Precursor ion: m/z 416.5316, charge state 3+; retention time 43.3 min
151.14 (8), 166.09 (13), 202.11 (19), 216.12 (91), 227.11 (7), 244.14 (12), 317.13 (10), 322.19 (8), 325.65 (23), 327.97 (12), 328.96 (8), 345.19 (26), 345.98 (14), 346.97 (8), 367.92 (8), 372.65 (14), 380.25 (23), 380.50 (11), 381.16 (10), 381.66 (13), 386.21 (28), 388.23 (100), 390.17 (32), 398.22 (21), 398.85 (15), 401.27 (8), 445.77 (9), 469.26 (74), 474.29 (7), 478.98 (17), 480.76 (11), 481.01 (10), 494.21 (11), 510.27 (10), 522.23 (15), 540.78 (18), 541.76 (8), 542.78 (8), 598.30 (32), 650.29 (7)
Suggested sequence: SRYDQEFRF
Estimated confidence: almost certain
PTMs: none
Molecular formula: C56H78N16O17
Backbone bonds with an ion: 6 of 8
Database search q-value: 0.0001
Source protein: B box and SPRY domain-containing protein (BSPRY, Q5W0U4)
Location: 328-336
Ions assigned:
166.09	y1
322.19	y2
469.26	y3
598.30	y4
244.14	b2
522.23	b4
650.29	b5
325.65	b5^2
390.17	b6^2
541.76	b8^2
494.21	y7-17^2
227.11	b2-17
317.13	b5-17^2
381.16	b6-18^2
381.66	b6-17^2

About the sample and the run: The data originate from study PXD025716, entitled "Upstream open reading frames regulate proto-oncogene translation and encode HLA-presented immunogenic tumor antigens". Organism: Homo sapiens. Sample conditions: material: CD34-enriched hematopoietic progenitor cells from mobilized blood; clinical group: benign (no hematological malignancy); extract: HLA class I peptides (W6/32 immunoaffinity); method: nano-LC-MS/MS, Orbitrap Fusion Lumos, CID, positive. No protease was added before measurement. Fragmentation type: CID.